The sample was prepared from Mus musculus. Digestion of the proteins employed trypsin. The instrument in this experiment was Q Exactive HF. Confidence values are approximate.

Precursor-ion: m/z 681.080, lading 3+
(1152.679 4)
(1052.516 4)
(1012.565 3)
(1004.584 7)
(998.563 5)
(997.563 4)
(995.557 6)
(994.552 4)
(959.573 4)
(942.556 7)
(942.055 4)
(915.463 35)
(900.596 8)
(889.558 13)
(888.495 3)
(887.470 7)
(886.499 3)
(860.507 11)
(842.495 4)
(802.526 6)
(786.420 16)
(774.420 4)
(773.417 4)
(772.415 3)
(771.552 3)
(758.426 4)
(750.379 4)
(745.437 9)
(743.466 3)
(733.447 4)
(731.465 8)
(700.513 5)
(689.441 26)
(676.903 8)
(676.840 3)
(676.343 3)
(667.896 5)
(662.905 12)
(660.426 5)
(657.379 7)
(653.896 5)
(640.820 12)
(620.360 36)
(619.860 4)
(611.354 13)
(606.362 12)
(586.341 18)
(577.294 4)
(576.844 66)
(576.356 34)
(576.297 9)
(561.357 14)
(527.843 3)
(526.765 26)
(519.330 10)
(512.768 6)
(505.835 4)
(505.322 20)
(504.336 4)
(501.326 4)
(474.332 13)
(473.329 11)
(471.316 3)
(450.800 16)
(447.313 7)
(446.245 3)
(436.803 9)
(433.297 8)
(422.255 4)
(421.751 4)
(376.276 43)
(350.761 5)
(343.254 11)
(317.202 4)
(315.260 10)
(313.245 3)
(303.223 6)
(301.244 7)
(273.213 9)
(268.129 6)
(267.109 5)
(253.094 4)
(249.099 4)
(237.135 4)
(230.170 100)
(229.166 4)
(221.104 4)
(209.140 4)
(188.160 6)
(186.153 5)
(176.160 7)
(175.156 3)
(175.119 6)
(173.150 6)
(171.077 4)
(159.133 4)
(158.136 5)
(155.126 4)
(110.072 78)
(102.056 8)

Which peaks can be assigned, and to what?
376.276 [y1 +K[TMT6plex]], 505.322 [y2 +E], 576.356 [y3 +A], 689.441 [y4 +L], 802.526 [y5 +I], 889.558 [y6 +S], 1004.584 [y7 +D], 343.254 [b1 +[TMT6plex]-L], 700.513 [b2 +K[TMT6plex]], 350.761 [b2++], 771.552 [b3 +A], 900.596 [b4 +E], 450.800 [b4++], 519.330 [b5++ +H], 1152.679 [b6 +D], 576.844 [b6++], 620.360 [b7++ +S], 676.903 [b8++ +I], 733.447 [b9++ +L], 611.354 [b7-H2O++], 667.896 [b8-H2O++], 315.260 [a1], 249.099 [int(EH-H2O)], 253.094 [int(HD)], 267.109 [int(EH)], 102.056 [imm E], 110.072 [imm H], 230.170 [whole tag]

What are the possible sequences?
[TMT6plex]-LK[TMT6plex]AEHDSILAEK[TMT6plex] (confidence 99%)

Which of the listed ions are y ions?
y1, y2, y3, y4, y5, y6 and y7.